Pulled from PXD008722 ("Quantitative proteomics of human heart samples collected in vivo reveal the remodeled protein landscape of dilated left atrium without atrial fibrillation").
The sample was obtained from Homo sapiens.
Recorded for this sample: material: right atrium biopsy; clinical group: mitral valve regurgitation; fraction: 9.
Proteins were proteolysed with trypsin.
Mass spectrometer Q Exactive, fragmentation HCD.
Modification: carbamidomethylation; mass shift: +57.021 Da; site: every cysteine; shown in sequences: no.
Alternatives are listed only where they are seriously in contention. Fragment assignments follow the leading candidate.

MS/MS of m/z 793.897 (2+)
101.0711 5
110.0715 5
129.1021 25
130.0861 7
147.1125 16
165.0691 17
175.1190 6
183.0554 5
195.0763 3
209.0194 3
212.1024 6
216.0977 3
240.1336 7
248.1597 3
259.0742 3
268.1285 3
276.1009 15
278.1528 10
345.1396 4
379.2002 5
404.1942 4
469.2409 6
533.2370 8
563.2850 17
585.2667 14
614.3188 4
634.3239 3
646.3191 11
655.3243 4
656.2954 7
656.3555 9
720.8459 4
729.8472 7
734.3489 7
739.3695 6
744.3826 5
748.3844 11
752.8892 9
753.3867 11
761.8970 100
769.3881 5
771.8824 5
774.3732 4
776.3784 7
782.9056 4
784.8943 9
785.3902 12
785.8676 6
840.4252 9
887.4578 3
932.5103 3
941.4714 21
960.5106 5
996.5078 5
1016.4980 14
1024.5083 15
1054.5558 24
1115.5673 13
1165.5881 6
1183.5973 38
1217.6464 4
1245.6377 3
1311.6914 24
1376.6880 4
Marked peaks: none made
Candidate peptides: unknown
Measured neutral mass: 1585.779 Da